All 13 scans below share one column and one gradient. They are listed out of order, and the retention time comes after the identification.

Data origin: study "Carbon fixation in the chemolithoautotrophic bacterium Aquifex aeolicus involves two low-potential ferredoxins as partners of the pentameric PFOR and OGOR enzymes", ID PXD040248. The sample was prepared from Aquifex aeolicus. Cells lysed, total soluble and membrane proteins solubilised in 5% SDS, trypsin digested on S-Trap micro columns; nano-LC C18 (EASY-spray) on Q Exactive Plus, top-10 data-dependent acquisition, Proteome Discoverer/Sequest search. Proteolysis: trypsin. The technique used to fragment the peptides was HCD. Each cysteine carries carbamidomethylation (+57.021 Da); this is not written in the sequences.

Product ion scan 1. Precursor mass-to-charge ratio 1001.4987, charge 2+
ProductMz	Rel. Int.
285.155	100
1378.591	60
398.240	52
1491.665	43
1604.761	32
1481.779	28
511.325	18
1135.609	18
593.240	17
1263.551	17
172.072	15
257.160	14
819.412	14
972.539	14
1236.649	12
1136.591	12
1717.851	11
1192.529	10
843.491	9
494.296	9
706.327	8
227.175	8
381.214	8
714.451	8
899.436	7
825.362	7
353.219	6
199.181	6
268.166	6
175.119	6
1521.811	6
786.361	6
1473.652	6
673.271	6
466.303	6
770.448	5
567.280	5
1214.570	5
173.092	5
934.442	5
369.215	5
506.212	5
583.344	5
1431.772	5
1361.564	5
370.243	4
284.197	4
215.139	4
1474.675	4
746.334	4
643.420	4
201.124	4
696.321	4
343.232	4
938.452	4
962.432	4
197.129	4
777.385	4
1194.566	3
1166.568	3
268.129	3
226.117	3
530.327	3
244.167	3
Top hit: NGLIIIN(deam)AEEDLLSDEDK
P(correct): 0.99
Fragment assignments: 285.155 [b3], 1378.591 [y12], 398.240 [b4], 1491.665 [y13], 1604.761 [y14], 511.325 [b5], 593.240 [y5], 1263.551 [y11], 172.072 [b2], 257.160 [a3], 819.412 [y7], 1717.851 [y15], 1192.529 [y10], 494.296 [b5-NH3], 706.327 [y6], 227.175 [int. LI], 381.214 [b4-NH3], 199.181 [int. LI-CO], 1473.652 [y13-H2O], 934.442 [y8], 506.212 [y4], 1361.564 [y12-NH3], 370.243 [a4], 284.197 [int. GLI], 746.334 [y13^2], 201.124 [int. LS], 1166.568 [b11-NH3], 268.129 [b3-NH3]
RT (min): 134.5

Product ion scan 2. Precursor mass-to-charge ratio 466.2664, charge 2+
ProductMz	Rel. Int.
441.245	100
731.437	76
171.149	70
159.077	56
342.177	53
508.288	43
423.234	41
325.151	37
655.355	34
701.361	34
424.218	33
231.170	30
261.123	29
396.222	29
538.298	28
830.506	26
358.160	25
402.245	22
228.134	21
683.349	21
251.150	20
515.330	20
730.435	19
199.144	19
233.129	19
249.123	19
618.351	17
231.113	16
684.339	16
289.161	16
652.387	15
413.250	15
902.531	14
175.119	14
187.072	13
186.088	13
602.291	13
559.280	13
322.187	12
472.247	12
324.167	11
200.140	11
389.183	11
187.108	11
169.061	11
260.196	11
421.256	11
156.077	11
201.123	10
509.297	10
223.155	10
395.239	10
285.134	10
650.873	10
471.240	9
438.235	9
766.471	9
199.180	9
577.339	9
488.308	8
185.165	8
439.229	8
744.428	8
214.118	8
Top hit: QVNVPYIV
P(correct): 0.98
Fragment assignments: 441.245 [b4], 342.177 [b3], 423.234 [b4-H2O], 325.151 [b3-NH3], 701.361 [b6], 424.218 [b4-NH3], 231.170 [y2], 538.298 [b5], 228.134 [b2], 683.349 [b6-H2O], 684.339 [b6-NH3], 413.250 [a4], 324.167 [b3-H2O], 200.140 [a2]
RT (min): 119.8

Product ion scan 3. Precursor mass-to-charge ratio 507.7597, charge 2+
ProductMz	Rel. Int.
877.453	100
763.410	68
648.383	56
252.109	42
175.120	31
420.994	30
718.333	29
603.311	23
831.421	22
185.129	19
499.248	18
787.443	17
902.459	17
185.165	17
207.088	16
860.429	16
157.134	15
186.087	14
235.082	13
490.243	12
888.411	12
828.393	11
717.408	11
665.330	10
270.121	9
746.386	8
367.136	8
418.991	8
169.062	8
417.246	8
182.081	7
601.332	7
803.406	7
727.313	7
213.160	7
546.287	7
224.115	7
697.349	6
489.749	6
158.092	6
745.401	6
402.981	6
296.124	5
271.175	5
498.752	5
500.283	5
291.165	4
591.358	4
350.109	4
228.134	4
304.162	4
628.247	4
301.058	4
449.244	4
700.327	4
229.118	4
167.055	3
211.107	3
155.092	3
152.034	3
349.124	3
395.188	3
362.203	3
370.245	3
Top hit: HNN(deam)GGFVLR
P(correct): 0.99
Fragment assignments: 877.453 [y8], 763.410 [y7], 648.383 [y6], 252.109 [b2], 175.120 [y1], 499.248 [p-NH3^2], 185.165 [int. VL-CO], 860.429 [y8-NH3], 235.082 [b2-NH3], 746.386 [y7-NH3], 367.136 [b3], 727.313 [b7], 213.160 [int. VL], 224.115 [a2], 158.092 [y1-NH3], 271.175 [y2-NH3], 498.752 [p-H2O^2], 591.358 [y5], 350.109 [b3-NH3], 628.247 [b6], 349.124 [b3-H2O], 370.245 [y3-NH3]
RT (min): 40.9

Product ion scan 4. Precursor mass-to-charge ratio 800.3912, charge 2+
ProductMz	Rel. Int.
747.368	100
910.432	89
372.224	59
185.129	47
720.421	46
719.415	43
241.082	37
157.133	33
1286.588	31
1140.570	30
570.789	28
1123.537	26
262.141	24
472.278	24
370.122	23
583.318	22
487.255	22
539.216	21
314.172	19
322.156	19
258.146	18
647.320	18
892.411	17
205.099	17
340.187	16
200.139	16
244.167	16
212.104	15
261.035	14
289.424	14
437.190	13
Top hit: ALEYNVYPYDPQK
P(correct): 0.99
Fragment assignments: 747.368 [y6], 910.432 [y7], 372.224 [y3], 185.129 [b2], 157.133 [a2], 1123.537 [y9], 487.255 [y4], 539.216 [int. YPYD], 314.172 [b3], 258.146 [y2-NH3]
RT (min): 99.8

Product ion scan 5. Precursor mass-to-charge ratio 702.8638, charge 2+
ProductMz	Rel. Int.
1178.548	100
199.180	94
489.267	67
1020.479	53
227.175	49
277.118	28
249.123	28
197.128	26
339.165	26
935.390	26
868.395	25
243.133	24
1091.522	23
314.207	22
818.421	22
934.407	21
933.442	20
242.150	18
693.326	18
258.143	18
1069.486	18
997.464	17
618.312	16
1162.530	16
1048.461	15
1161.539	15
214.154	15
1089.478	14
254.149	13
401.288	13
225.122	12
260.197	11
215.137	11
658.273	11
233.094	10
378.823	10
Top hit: LLSASDSIENVEK
P(correct): 0.99
Fragment assignments: 1178.548 [y11], 199.180 [a2], 489.267 [y4], 1020.479 [y9], 227.175 [b2], 243.133 [int. IE], 1091.522 [y10], 314.207 [b3], 818.421 [y7], 933.442 [y8], 258.143 [y2-H2O], 618.312 [y5], 1161.539 [y11-NH3], 225.122 [int. IE-H2O], 215.137 [int. IE-CO]
RT (min): 80.9

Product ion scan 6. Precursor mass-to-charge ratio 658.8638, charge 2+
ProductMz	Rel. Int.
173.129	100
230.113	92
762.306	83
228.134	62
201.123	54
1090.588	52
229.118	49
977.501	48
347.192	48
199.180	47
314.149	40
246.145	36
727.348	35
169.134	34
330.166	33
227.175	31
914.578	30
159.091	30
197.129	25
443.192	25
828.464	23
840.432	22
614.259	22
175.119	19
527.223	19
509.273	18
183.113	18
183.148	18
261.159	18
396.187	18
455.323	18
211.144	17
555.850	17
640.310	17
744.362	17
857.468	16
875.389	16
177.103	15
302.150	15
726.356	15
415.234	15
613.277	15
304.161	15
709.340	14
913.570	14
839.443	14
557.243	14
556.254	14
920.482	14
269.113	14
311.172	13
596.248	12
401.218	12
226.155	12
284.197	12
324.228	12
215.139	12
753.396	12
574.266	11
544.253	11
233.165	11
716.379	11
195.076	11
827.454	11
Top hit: SIMGNAGILITQV
P(correct): 0.99
Fragment assignments: 173.129 [a2], 228.134 [y2-H2O], 201.123 [b2], 229.118 [y2-NH3], 347.192 [y3], 246.145 [y2], 727.348 [b8-NH3], 330.166 [y3-NH3], 840.432 [b9-NH3], 614.259 [b7-NH3], 183.113 [b2-H2O], 726.356 [b8-H2O], 613.277 [b7-H2O], 839.443 [b9-H2O], 557.243 [b6-NH3], 556.254 [b6-H2O], 284.197 [int. GIL], 574.266 [b6]
RT (min): 138.3

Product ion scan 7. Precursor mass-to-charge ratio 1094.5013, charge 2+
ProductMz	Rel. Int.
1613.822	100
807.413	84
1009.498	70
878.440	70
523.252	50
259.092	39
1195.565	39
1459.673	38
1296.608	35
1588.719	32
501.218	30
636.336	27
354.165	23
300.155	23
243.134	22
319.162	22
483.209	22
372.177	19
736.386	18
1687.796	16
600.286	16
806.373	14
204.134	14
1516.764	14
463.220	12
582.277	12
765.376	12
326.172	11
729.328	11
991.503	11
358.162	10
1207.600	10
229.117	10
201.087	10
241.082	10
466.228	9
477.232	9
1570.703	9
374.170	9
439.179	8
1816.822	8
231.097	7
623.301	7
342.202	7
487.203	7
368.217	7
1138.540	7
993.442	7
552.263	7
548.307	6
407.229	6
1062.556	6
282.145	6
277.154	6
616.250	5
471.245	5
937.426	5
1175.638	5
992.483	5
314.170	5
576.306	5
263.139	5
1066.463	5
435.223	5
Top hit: EEIEVEYTGEPFEIGFN(deam)GK
P(correct): 0.99
Fragment assignments: 1009.498 [y9], 523.252 [y5], 259.092 [b2], 1195.565 [y11], 1459.673 [y13], 1296.608 [y12], 1588.719 [y14], 501.218 [b4], 636.336 [y6], 354.165 [b3-H2O], 300.155 [int. EIG], 243.134 [int. EI], 319.162 [y3], 483.209 [b4-H2O], 372.177 [b3], 1687.796 [y15], 600.286 [b5], 204.134 [y2], 582.277 [b5-H2O], 765.376 [y7], 729.328 [b6], 358.162 [int. EVE], 229.117 [int. EV], 241.082 [b2-H2O], 466.228 [y4], 1570.703 [y14-H2O], 374.170 [int. EPF], 1816.822 [y16], 231.097 [a2], 342.202 [int. IEV], 1138.540 [y10], 993.442 [b8], 282.145 [int. EIG-H2O], 471.245 [int. EIEV], 992.483 [y9-NH3]
RT (min): 136.2

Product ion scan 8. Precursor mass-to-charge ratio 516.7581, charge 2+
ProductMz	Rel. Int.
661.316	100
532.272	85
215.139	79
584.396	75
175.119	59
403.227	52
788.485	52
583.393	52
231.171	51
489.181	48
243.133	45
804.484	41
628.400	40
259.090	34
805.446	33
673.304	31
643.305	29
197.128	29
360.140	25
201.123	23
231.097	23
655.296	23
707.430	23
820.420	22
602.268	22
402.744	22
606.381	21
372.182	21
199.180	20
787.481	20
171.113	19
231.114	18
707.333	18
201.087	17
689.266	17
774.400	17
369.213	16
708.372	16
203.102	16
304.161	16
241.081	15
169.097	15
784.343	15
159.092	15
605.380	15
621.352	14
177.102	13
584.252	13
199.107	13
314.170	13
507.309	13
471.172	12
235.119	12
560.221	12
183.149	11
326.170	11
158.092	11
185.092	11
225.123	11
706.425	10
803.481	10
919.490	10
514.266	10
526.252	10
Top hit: TEEEIAELV
P(correct): 0.99
Fragment assignments: 231.171 [y2], 489.181 [b4], 673.304 [b6], 360.140 [b3], 231.097 [b2], 655.296 [b6-H2O], 602.268 [b5], 203.102 [a2], 784.343 [b7-H2O], 584.252 [b5-H2O], 471.172 [b4-H2O]
RT (min): 120.2

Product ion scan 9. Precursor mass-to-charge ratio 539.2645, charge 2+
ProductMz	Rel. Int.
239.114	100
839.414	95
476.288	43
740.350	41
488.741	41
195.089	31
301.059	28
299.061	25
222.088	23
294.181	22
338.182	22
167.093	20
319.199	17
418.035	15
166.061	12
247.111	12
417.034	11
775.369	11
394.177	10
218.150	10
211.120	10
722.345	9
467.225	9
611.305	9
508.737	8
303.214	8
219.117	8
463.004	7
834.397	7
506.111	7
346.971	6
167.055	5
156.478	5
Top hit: THVEYETAK
P(correct): 0.99
Fragment assignments: 239.114 [b2], 839.414 [y7], 740.350 [y6], 488.741 [y8^2], 338.182 [b3], 319.199 [y3], 218.150 [y2], 211.120 [a2], 467.225 [b4], 611.305 [y5]
RT (min): 12.9

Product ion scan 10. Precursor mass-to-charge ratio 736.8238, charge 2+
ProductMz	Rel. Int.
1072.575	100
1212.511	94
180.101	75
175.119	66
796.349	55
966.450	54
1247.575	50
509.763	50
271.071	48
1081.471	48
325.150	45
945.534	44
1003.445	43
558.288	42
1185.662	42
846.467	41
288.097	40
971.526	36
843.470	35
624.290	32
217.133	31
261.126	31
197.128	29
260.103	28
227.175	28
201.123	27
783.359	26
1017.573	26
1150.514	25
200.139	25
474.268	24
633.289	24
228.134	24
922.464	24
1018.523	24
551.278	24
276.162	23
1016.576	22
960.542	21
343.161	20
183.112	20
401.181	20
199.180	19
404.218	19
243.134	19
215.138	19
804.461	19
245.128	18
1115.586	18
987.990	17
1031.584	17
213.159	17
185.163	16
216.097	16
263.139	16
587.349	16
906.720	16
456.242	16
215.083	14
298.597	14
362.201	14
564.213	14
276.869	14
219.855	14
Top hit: LM(ox)MDGIYDEVDR
P(correct): 0.95
Fragment assignments: 1212.511 [y10], 175.119 [y1], 796.349 [y6], 966.450 [y8], 1081.471 [y9], 261.126 [b2], 197.128 [b2-CH4SO], 633.289 [y5], 564.213 [b5]
RT (min): 105.8

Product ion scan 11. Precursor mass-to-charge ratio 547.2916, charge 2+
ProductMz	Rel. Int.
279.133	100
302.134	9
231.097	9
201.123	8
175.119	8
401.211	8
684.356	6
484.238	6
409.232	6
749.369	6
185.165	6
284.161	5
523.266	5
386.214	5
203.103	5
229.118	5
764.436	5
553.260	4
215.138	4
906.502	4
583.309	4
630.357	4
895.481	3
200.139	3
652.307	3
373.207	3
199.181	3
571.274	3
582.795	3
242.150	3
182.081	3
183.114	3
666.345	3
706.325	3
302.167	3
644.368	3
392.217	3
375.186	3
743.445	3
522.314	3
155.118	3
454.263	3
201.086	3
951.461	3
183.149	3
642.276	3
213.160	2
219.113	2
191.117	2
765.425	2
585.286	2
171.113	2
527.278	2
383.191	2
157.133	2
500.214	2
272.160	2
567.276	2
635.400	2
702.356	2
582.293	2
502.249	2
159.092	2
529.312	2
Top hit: TEAVTSLLPY
P(correct): 0.99
Fragment assignments: 279.133 [y2], 302.134 [b3], 231.097 [b2], 201.123 [int. VT], 684.356 [b7-H2O], 484.238 [b5-H2O], 203.103 [a2], 571.274 [b6-H2O], 182.081 [y1], 183.114 [int. VT-H2O], 392.217 [y3], 201.086 [int. EA], 171.113 [int. AV], 383.191 [b4-H2O], 272.160 [int. AVT], 502.249 [b5]
RT (min): 130.6

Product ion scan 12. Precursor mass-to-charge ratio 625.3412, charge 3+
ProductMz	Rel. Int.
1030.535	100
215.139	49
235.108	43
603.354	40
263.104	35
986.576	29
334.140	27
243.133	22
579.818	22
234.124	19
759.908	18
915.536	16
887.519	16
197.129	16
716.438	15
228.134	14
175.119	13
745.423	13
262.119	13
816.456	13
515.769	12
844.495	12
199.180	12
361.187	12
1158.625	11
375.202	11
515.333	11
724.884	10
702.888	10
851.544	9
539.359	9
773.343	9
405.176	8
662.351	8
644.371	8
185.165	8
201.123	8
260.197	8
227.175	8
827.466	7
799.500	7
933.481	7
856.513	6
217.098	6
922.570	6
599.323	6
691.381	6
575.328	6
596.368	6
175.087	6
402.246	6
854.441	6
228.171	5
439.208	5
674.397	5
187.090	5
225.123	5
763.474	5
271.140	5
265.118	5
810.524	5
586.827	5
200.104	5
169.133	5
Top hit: ELLNFVKPGMTELQVR
P(correct): 0.90
Fragment assignments: 1030.535 [y9], 215.139 [a2], 243.133 [b2], 579.818 [y10^2], 234.124 [int. NF-CO], 759.908 [y13^2], 228.134 [int. LN], 175.119 [y1], 745.423 [y6], 262.119 [int. NF], 816.456 [y14^2], 515.769 [y9^2], 844.495 [b7], 199.180 [int. LL-CO], 361.187 [int. NFV], 1158.625 [y10], 375.202 [int. LNF], 515.333 [y4], 702.888 [y12^2], 644.371 [y5], 227.175 [int. LL], 827.466 [b7-NH3], 933.481 [y8], 599.323 [b5-H2O], 402.246 [y3], 228.171 [int. VK], 225.123 [b2-H2O]
RT (min): 127.0

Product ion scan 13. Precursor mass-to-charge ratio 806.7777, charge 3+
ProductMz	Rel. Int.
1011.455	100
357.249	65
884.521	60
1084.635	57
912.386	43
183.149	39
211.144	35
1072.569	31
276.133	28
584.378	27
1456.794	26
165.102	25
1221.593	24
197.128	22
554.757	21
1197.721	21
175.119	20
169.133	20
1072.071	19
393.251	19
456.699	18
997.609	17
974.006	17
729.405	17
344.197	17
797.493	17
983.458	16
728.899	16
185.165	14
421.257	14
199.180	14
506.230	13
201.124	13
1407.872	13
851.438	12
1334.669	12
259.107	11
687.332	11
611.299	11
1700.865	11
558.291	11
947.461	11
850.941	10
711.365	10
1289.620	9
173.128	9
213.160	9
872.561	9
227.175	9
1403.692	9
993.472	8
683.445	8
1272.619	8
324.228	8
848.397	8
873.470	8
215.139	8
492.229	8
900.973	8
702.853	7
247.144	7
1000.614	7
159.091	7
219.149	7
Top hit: VIGGHGDEM(ox)VPLISISNVGGIPLK
P(correct): 0.90
Fragment assignments: 1011.455 [b10], 357.249 [y3], 884.521 [y9], 1084.635 [y11], 912.386 [b9], 183.149 [int. PL-CO], 211.144 [int. PL], 584.378 [y6], 1221.593 [b12], 197.128 [int. VP], 554.757 [b11^2], 1197.721 [y12], 169.133 [int. VP-CO], 456.699 [b9^2], 997.609 [y10], 797.493 [y8], 983.458 [a10], 185.165 [a2], 199.180 [int. LI-CO], 506.230 [b10^2], 201.124 [int. IS], 1407.872 [y14], 1334.669 [b13], 611.299 [b12^2], 947.461 [b10-CH4SO], 711.365 [b14^2], 173.128 [int. IS-CO], 213.160 [b2], 227.175 [int. LI], 1403.692 [b14-H2O], 683.445 [y7], 324.228 [int. PLI]
RT (min): 130.9